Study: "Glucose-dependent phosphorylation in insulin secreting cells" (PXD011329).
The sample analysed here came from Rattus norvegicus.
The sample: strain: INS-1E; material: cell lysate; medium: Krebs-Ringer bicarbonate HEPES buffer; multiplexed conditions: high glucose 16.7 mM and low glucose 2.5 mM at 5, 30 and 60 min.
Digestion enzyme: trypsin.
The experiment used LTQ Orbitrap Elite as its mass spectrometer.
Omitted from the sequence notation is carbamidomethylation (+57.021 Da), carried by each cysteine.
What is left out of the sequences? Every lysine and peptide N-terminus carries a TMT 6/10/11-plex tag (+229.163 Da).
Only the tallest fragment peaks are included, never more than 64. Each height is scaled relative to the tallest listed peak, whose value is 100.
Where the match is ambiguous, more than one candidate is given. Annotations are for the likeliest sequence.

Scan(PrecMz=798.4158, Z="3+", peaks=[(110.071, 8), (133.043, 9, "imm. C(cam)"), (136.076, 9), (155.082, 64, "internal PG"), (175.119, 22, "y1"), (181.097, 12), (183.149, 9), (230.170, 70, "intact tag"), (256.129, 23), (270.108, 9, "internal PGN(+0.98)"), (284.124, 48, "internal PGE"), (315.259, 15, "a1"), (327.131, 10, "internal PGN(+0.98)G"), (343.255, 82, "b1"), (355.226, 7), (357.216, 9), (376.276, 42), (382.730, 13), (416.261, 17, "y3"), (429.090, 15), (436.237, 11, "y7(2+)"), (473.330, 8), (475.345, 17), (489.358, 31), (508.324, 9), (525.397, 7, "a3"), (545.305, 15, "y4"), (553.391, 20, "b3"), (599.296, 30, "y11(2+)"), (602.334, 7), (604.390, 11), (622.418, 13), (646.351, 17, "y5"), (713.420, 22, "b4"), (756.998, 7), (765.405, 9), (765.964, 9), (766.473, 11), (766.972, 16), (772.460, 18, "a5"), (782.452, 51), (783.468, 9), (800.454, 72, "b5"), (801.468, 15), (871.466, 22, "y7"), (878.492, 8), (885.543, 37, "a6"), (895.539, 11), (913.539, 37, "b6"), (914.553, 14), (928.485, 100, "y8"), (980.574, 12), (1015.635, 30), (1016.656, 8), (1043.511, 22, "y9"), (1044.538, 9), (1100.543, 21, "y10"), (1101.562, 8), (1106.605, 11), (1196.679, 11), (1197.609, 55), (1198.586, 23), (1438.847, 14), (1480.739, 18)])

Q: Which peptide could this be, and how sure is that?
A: LPLCSLPGEPGN(+0.98)GPQTELQR
Confidence: very strong, 99%

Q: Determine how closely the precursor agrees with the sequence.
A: Error in ppm: -0.2 (calculated m/z 798.4159).